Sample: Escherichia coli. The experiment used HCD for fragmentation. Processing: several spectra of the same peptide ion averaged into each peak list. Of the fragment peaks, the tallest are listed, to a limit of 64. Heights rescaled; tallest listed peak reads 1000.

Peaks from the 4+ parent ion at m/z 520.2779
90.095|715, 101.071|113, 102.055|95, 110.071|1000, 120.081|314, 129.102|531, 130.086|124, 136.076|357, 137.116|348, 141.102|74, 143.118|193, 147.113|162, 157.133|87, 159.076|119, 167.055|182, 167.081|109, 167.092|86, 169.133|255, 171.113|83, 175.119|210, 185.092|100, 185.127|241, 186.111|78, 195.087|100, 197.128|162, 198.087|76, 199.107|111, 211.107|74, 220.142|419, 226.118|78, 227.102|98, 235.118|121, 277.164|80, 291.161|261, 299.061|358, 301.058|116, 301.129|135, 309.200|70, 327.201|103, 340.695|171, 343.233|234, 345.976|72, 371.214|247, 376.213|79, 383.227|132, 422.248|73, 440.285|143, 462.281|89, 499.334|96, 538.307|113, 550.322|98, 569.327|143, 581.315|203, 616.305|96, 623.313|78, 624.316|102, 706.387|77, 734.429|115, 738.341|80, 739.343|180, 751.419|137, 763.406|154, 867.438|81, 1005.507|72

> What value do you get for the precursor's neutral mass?
The neutral mass is 2077.082 Da, from (m/z − 1.00728) × 4.

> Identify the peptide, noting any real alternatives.
K(+8)LYHPSLPENQGHEIAAR(+10), 99%

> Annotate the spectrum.
101.071 imm(Q)
102.055 imm(E)
110.071 imm(H)
136.076 imm(Y)
185.127 y1
327.201 y3
440.285 y4
550.322 b4
569.327 y5
616.305 y11++
706.387 y6
763.406 y7
867.438 b15-H2O++
1005.507 y9